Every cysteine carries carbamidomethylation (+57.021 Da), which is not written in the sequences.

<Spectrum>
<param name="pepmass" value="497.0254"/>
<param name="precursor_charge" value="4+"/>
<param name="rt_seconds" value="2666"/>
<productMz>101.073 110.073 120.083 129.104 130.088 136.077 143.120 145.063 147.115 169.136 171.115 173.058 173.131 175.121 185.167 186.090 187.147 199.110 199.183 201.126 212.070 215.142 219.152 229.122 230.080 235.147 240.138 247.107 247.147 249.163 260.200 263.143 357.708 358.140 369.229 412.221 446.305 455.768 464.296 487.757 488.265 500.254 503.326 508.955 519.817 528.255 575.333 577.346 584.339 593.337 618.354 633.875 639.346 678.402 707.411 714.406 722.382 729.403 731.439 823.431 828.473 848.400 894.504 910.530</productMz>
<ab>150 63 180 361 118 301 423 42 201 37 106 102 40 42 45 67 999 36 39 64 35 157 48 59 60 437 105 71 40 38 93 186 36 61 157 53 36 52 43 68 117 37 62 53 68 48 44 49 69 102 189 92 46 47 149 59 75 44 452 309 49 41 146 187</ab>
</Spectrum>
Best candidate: TLDGGQFVEKPVHMSVLK (near certain)
Modifications: none
Calculated monoisotopic mass: 1984.0452 Da
Mass error: +13.7 ppm
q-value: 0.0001
Protein: Cobalamin adenosyltransferase (RAK27_04085, A0AAW9JVZ9)
Precursor neutral mass: 1984.072 Da
Order not shown by the fragments: T1-L2, D3-Q6, P11-V12, S15-V16
Peaks accounted for:
* 187.147 = a2
* 129.104 = y1-H2O
* 147.115 = y1
* 910.530 = y8
* 120.083 = imm F
* 215.142 = b2
* 101.073 = imm Q
* 707.411 = y12²⁺
* 130.088 = y1-NH3
* 260.200 = y2
* 633.875 = y11²⁺
* 584.339 = y10²⁺
* 519.817 = y9²⁺
* 110.073 = imm H
* 358.140 = DGGQ internal
* 230.080 = DGG internal
* 714.406 = y6
* 455.768 = y8²⁺
* 577.346 = y5
* 575.333 = y10-H2O²⁺
* 357.708 = y6²⁺
* 446.305 = y4

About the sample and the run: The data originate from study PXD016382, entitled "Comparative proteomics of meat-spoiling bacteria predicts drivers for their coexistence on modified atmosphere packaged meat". The sample: material: bacterial cells; medium: meat simulation medium; time: exponential growth phase. The protease here was trypsin. Mass spectrometer: Q Exactive HF-X. Fragmentation method: HCD.